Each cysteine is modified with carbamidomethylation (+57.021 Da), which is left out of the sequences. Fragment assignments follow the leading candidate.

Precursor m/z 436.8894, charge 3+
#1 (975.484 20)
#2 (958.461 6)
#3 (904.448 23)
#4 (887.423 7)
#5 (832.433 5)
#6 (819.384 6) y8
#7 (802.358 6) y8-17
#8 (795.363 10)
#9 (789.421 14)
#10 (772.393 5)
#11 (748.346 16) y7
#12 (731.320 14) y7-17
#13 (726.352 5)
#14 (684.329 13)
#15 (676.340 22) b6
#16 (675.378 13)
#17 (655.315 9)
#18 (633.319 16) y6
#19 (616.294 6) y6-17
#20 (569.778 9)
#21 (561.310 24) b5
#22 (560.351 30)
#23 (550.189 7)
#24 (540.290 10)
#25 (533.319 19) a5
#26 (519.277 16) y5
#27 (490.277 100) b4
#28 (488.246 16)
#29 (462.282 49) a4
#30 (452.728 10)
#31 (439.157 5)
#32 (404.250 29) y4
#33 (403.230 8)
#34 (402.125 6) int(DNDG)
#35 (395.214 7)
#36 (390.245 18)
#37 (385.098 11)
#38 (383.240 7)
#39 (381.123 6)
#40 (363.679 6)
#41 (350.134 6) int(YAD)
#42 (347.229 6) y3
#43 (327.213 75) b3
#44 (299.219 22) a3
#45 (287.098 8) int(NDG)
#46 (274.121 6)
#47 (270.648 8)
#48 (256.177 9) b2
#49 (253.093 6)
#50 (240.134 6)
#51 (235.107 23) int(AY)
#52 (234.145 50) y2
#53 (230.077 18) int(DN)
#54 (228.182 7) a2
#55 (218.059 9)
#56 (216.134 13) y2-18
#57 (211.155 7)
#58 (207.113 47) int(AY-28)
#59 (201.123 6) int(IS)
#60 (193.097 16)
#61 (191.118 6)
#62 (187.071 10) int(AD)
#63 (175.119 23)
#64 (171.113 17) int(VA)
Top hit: RVAYADNDGISK
Confidence: very strong
Modified residues: none | Chemical formula: C55H89N17O20 | Calculated monoisotopic mass: 1307.6470 Da | Mass error: -0.5 ppm | Share of listed intensity explained: 64% | Bonds covered: 9 of 11 | From protein: Outer membrane porin (SPO3430, Q5LMY2) | Location: 238-249 | Peptide ends: one end was not made by the enzyme

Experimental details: The study covers Alteromonas macleodii and Ruegeria pomeroyi DSS-3. Proteins were digested with trypsin. Instrument of acquisition: Orbitrap Fusion.